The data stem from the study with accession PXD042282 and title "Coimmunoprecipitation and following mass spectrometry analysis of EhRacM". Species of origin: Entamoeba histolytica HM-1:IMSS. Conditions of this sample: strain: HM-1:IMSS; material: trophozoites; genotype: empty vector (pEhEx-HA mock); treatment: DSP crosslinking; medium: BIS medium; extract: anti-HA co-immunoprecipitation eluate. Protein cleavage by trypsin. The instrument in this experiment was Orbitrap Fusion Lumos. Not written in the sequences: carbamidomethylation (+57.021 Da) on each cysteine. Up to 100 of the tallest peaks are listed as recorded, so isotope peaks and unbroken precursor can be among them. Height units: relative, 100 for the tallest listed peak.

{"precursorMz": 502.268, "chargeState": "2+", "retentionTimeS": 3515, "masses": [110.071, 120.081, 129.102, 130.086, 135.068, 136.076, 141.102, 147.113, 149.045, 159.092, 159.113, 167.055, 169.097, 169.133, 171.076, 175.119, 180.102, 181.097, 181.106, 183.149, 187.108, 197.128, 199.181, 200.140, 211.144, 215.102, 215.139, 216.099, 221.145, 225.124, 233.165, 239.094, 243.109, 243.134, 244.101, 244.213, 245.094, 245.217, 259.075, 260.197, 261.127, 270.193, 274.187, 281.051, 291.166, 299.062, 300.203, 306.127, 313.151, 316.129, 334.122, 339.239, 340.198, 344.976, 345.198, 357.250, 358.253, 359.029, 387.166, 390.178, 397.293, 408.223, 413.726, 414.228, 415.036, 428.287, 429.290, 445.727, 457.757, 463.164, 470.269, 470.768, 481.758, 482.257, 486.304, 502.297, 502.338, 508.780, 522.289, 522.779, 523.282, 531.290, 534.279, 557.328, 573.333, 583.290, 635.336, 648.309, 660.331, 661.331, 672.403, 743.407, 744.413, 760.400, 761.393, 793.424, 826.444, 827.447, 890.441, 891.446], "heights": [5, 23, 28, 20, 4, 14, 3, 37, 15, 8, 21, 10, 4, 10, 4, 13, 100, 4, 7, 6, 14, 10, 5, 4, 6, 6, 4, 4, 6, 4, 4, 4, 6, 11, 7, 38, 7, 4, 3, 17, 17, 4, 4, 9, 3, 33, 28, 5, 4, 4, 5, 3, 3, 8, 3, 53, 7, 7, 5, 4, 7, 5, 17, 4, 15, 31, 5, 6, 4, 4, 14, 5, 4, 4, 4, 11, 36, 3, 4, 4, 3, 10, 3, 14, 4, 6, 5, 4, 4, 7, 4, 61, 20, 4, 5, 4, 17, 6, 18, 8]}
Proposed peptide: IM[+15.9949]WEAPLK (very high, 99%)
Molecular formula: C47H74N10O12S; Share of listed intensity explained: 40%; Species: Entamoeba histolytica; Order not fixed by the main ion series: none
Peak annotations: 147.113: y1 | 260.197: y2 | 357.250: y3 | 428.287: y4 | 557.328: y5 | 743.407: y6 | 890.441: y7 | 445.727: y7++ | 261.127: b2 | 129.102: y1-H2O | 130.086: y1-NH3 | 339.239: y3-H2O | 826.444: y7-CH4SO | 413.726: y7-CH4SO++ | 197.128: b2-CH4SO | 583.290: b5-CH4SO | 793.424: b7-CH4SO | 470.269: p-CH4SO++ | 387.166: internal WEA | 463.164: internal M[+15.9949]WE | 159.092: imm(W) | 358.253: y3 iso1 | 414.228: y7-CH4SO++ iso1 | 429.290: y4 iso1 | 470.768: p-CH4SO++ iso1 | 744.413: y6 iso1 | 827.447: y7-CH4SO iso1 | 891.446: y7 iso1